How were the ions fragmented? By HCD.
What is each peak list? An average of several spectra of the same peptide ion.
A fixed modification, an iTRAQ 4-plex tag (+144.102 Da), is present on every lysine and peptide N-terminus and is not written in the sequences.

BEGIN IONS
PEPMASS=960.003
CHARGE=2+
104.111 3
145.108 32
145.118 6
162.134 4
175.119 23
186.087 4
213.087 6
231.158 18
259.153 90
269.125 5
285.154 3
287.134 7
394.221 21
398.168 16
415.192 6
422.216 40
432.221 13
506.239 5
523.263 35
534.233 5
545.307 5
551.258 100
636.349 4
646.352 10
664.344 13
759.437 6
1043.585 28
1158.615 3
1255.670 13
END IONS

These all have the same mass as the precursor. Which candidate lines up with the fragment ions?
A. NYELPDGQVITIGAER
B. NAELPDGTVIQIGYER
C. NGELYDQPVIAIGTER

NYELPDGQVITIGAER (A).

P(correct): 99%
Assigned peaks:
- intact tag, 145.108
- y1, 175.119
- int(GQ), 186.087
- int(PD), 213.087
- a1, 231.158
- b1, 259.153
- int(GQV), 285.154
- y2-NH3, 287.134
- a2, 394.221
- int(PDGQ), 398.168
- y4-NH3, 415.192
- b2, 422.216
- y4, 432.221
- a3, 523.263
- b3-NH3, 534.233
- y5, 545.307
- b3, 551.258
- a4, 636.349
- y6, 646.352
- b4, 664.344
- y7, 759.437
- y10, 1043.585
- y11, 1158.615
- y12, 1255.670